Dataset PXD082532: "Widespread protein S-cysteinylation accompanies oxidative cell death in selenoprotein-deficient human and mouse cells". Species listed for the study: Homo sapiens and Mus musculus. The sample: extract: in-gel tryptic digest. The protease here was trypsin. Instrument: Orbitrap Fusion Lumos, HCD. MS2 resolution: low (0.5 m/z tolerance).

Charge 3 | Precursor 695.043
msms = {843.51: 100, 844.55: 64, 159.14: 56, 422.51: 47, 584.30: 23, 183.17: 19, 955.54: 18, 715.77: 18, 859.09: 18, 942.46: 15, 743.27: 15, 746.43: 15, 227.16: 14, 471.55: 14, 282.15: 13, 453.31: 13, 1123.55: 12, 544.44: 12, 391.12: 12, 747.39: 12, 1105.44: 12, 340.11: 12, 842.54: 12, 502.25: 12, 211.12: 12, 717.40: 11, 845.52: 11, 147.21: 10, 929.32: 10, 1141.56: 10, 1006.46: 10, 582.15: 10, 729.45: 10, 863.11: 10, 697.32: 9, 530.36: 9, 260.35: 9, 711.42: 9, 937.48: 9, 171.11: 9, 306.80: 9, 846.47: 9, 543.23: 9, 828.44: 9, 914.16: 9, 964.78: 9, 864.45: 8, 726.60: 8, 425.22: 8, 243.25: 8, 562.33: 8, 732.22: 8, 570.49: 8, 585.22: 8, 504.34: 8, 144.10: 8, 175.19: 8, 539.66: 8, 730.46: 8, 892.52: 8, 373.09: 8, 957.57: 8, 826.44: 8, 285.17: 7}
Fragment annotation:
- y1 +K, 147.21
- y2 +I, 260.35
- y3 +M, 391.12
- y4 +I, 504.34
- y6 +LE, 746.43
- y7 +P, 843.51
- y7^2+, 422.51
- y8 +V, 942.46
- y12^2+, 715.77
- y15^2+ +IKL, 892.52
- b8, 955.54
- b9 +W, 1141.56
- y2-NH3, 243.25
- y3-H2O, 373.09
- y6-NH3, 729.45
- y7-NH3, 826.44
- b2-H2O, 282.15
- b8-H2O, 937.48
- b9-H2O, 1123.55
- b9-H2O^2+, 562.33
- a1, 144.10
- immonium W, 159.14
- y7 isotope, 844.55
Interpretation: [+42.0106]-EQIKLDEGWVPLEIMIK
How sure: medium